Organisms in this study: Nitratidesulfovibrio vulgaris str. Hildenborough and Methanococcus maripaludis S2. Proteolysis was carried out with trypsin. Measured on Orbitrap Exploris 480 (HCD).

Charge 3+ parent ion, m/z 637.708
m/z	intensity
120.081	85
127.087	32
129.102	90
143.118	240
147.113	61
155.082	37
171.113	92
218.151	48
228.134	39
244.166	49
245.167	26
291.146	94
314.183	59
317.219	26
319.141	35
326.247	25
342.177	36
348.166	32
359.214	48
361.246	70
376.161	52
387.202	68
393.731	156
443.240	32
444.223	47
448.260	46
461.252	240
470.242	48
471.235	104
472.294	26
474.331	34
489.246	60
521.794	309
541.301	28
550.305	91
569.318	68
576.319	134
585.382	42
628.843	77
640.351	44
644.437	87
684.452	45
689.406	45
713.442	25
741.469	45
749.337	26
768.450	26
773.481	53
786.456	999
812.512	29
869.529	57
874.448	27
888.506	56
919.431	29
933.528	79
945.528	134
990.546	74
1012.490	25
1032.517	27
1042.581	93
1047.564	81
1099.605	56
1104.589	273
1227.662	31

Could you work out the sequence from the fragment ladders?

The neutral mass calculated from the precursor m/z 637.708 and charge 3+ is 1910.102 Da.

Here is the y series, read from the C-terminus and starting from water plus a proton (19.018):
y1 147.113: +128.095 = K
y3 361.246: +214.133 = possibly L/I + T
y4 474.331: +113.085 = L/I
y6 644.437: +170.106 = possibly A + V, or G + L/I
y7 773.481: +129.044 = E
y8 888.506: +115.025 = D
y9 945.528: +57.022 = G
y10 1042.581: +97.053 = P
y11 1099.605: +57.024 = G
y? 1227.662: +128.057 = possibly Q, or A + G
MH+ exceeds the last y ion by 683.45, corresponding to a stretch of undetermined residues

b series (read from the N-terminus; start 1.007, a proton):
b? 359.214: +358.207 = a stretch of undetermined residues
b? 472.294: +113.080 = L/I
b? 585.382: +113.088 = L/I
b? 684.452: +99.070 = V
b? 741.469: +57.017 = G
b? 812.512: +71.043 = A
b? 869.529: +57.017 = G

That gives [gap 358.207]LLVGAGPGDE[gap 170.106]L[gap 214.133]K; these steps do not settle the rest. Mass does not tell L from I, so L stands for either.

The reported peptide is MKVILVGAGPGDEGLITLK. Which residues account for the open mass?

MKV accounts for the 358.207 gap (calc. 358.204).
GL accounts for the 170.106 gap (calc. 170.106).
TL accounts for the 214.133 gap (calc. 214.132).
Total: 1910.091 Da calculated, 1910.102 Da from the precursor.

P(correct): 99%
What each peak is: 147.113 [y1 +K], 361.246 [y3 +TL], 474.331 [y4 +I], 644.437 [y6 +GL], 773.481 [y7 +E], 888.506 [y8 +D], 945.528 [y9 +G], 1042.581 [y10 +P], 521.794 [y10^2], 1099.605 [y11 +G], 550.305 [y11^2], 1227.662 [y13 +GA], 359.214 [b3 +MKV], 472.294 [b4 +I], 585.382 [b5 +L], 684.452 [b6 +V], 741.469 [b7 +G], 812.512 [b8 +A], 869.529 [b9 +G], 129.102 [y1-H2O], 541.301 [y11-H2O^2], 326.247 [internal VIL]
Further peaks fit a co-eluting peptide: GLGGGFPIGAMVAK (2+, m/z 637.85): 171.113 [b2], 218.151 [y2], 228.134 [b3], 317.219 [y3], 342.177 [b5], 448.260 [y4], 489.246 [b6], 576.319 [y6], 689.406 [y7], 786.456 [y8], 933.528 [y9], 990.546 [y10], 1047.564 [y11], 1104.589 [y12]